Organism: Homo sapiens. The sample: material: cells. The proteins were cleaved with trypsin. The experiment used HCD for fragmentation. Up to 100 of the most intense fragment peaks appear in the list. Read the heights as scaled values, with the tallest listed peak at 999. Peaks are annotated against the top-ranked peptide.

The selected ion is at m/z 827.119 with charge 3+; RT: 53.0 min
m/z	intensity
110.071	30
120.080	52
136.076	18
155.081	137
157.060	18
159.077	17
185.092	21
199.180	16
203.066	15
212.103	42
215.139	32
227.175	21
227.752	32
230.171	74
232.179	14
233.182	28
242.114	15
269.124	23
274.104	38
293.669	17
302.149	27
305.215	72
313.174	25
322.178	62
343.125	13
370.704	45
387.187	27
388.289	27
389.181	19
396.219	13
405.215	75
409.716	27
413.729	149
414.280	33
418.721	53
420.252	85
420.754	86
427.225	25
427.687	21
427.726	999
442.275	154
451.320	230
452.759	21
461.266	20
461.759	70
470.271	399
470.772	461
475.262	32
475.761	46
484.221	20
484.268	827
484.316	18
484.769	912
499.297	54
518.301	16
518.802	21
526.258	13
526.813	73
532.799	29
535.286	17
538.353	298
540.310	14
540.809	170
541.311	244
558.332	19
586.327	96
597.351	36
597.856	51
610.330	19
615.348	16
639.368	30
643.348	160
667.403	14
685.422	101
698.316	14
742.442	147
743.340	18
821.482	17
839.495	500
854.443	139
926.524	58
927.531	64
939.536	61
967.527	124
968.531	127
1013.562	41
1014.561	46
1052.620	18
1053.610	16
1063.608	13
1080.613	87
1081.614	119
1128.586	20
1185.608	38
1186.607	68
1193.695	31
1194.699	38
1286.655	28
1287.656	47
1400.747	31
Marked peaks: 110.071 H immonium; 120.080 F immonium; 155.081 internal GP; 159.077 internal TG; 185.092 internal SP; 199.180 internal II-CO; 203.066 internal DS; 212.103 internal PN; 215.139 internal LT; 227.175 internal II; 242.114 internal SGP; 269.124 internal GPN; 274.104 internal TGD; 293.669 b3++; 302.149 internal PGF; 305.215 intact tag; 313.174 b4-H2O++; 322.178 b4++; 370.704 b5++; 387.187 internal LTGD; 389.181 internal SPGF; 414.280 a1; 418.721 b6-H2O++; 420.252 y5++; 420.754 y5++ iso1; 427.726 b6++; 442.275 b1; 451.320 y1; 475.262 b7-H2O++; 484.268 b7++; 484.769 b7++ iso1; 499.297 b2; 538.353 y2; 540.809 b8++; 558.332 a3; 586.327 b3; 597.351 b9++; 597.856 b9++ iso1; 639.368 b10-NH3++; 643.348 b4; 685.422 y3; 742.442 y4; 821.482 y5-H2O; 839.495 y5; 854.443 b6; 926.524 y6; 927.531 y6 iso1; 939.536 a7; 967.527 b7; 968.531 b7 iso1; 1013.562 y7; 1014.561 y7 iso1; 1052.620 a8; 1080.613 b8; 1128.586 y8; 1185.608 y9; 1193.695 b9; 1194.699 b9 iso1; 1286.655 y10
Ranked matches: {"[TMTpro]-HGSGPNIILTGDSSPGFSK[TMTpro]": "almost certain"}
Mods: a TMTpro tag on the N-terminus and a TMTpro tag on K19; Monoisotopic mass: 2478.3364 Da; Intensity explained: 74%; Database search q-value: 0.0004; Protein match: CREB-regulated transcription coactivator 2 (CRTC2, Q53ET0); Organism: Homo sapiens; Measured neutral mass: 2478.335 Da; Stretches of unproven order: none